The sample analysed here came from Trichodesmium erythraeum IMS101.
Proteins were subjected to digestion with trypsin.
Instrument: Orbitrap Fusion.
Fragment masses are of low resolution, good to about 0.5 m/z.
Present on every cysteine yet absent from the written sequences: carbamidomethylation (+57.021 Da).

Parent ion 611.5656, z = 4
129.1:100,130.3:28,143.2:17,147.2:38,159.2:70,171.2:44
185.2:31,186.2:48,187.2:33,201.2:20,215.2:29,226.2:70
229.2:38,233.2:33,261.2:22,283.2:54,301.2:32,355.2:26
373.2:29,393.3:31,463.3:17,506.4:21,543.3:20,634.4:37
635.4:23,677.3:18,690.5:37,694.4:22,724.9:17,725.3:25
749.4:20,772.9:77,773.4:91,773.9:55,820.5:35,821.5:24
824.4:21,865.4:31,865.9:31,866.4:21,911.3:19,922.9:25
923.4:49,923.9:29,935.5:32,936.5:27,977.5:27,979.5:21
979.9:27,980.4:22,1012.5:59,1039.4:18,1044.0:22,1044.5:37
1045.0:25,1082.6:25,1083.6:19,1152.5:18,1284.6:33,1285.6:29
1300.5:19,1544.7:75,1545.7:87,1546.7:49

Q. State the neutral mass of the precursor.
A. Take the m/z, subtract 1.00728, multiply what remains by 4, and you get 2442.233 Da.

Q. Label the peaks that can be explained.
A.
129.1 y1-H2O
143.2 a2
147.2 y1
171.2 b2
229.2 y2-NH3
393.3 y3
506.4 y4
634.4 y5
749.4 y6
773.4 y13(2+)
820.5 y7
865.9 y15(2+)
923.4 y16(2+)
935.5 y8
979.9 y17(2+)
1044.5 y18(2+)
1082.6 y9
1083.6 y9 M+1
1284.6 y11
1285.6 y11 M+1
1544.7 y13
1545.7 y13 M+1

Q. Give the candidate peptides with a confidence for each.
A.
* IGSVEIDGKPYSDFDADKLFVK | 98%

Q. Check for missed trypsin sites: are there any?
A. 1, C-terminal to K18.